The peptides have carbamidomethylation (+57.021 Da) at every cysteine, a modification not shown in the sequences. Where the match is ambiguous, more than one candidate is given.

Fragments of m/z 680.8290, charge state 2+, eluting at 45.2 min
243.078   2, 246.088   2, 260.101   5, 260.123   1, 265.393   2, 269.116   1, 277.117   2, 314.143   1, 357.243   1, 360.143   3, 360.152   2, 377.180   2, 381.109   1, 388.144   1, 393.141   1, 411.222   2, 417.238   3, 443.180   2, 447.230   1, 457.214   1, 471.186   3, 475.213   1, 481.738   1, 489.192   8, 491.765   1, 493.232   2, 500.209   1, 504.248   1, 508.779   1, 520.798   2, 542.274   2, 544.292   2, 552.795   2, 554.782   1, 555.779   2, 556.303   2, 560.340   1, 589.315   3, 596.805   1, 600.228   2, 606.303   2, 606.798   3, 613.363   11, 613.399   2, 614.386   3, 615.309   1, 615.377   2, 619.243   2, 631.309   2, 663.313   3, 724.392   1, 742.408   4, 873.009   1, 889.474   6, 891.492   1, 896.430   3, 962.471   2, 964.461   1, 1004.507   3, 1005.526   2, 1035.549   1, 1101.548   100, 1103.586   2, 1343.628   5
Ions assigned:
ion	m/z
y9	1101.548
y5	613.363
internal-PDFE	489.192
y7	889.474
b2	260.101
y6	742.408
y3	417.238
y10-17^2	606.798
y8	1004.507
y9-18^2	542.274
internal-PDF	360.152
y10-18^2	606.303
b5	619.243
internal-FE	277.117
b2-17	243.078
y10^2	615.309
y6-18	724.392
Putative peptide: MQPDFEPVIER - near certain
Modified residues: none; Calculated monoisotopic mass: 1359.6493 Da; Precursor mass error: -4.3 ppm; Precursor neutral mass: 1359.643 Da

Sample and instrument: enzyme=trypsin.